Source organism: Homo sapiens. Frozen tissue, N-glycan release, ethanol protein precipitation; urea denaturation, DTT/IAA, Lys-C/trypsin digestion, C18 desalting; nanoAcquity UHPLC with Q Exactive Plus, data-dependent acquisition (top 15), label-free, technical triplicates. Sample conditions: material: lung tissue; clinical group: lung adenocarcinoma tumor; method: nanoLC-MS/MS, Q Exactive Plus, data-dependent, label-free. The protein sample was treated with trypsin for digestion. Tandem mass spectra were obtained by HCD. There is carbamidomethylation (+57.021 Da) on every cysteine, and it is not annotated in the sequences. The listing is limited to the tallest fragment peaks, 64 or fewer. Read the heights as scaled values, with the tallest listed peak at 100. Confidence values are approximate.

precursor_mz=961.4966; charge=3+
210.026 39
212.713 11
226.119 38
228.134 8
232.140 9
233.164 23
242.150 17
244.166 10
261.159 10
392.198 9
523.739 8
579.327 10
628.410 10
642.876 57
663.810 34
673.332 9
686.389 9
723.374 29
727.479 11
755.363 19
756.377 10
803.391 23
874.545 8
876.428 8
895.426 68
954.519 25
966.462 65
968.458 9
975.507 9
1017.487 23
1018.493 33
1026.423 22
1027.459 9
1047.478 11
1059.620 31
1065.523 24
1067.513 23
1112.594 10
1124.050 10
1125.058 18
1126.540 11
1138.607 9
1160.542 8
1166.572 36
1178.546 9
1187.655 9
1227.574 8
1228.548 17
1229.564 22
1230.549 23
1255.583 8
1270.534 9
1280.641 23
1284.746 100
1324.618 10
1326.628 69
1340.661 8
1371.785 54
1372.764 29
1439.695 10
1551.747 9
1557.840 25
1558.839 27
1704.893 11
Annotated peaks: y6 (628.410), y7 +V (727.479), y8 +F (874.545), y10 +GQ (1059.620), y12 +PQ (1284.746), y12^2 (642.876), y13 +S (1371.785), y13^2 (686.389), y14 +W (1557.840), y15 +F (1704.893), b10 (1178.546), b10-18 (1160.542), internal LAG (242.150), y14 M+1 (1558.839)
Peptide call: MFDKQQAN[Deamidated]TIFWSPQGQFVVLAGLR, 30%; else MFDKQQ[Deamidated]ANTIFWSPQGQFVVLAGLR, 20%; else MFDKQ[Deamidated]QANTIFWSPQGQFVVLAGLR, 20%; else MFDKQQANTIFWSPQGQFVVLAGLR as its M+1 isotope, 15%
Protein match: Eukaryotic translation initiation factor 3 subunit B (EIF3B, P55884)